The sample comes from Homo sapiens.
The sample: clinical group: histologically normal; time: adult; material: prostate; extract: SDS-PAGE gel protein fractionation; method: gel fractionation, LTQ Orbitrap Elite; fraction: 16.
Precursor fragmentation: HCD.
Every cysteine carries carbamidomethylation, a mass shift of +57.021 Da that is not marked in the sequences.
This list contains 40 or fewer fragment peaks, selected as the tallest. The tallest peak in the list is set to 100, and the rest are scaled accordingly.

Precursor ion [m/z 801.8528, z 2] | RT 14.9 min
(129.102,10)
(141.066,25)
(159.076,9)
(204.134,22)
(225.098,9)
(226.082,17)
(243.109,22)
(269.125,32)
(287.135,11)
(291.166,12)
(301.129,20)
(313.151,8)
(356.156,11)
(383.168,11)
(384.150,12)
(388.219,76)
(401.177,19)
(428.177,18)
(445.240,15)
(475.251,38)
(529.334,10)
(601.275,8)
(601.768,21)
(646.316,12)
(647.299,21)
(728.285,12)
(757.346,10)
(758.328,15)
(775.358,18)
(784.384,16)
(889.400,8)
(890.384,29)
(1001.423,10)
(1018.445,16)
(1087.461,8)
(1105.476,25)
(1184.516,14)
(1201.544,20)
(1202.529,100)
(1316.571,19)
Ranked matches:
1. GTQNPSQDQGN[+0.9840]SPSGK: 0.90
2. GTQNPSQDQ[+0.9840]GNSPSGK: 0.05
The site of the modification is ambiguous.
Monoisotopic mass: 1601.6918 Da
Mass error: -0.4 ppm
Cleavages seen: 12 of 15
Residues the ladder does not order: G1-T2, G10-N11, G15-K16
Identified fragments (best match):
- y1-H2O+, 129.10
- b2-H2O+, 141.07
- b2+, 159.08
- y2+, 204.13
- internal QN, 243.11
- b3-H2O+, 269.13
- b3+, 287.14
- y3+, 291.17
- internal PSQ, 313.15
- b4-H2O+, 383.17
- b4-NH3+, 384.15
- y4+, 388.22
- b4+, 401.18
- internal PSQD, 428.18
- y5+, 475.25
- y12++, 601.77
- y7+, 647.30
- y8-H2O+, 757.35
- y8-NH3+, 758.33
- y8+, 775.36
- y9+, 890.38
- y10-NH3+, 1001.42
- y10+, 1018.45
- y11-H2O+, 1087.46
- y11+, 1105.48
- y12-H2O+, 1184.52
- y12+, 1202.53
- y13+, 1316.57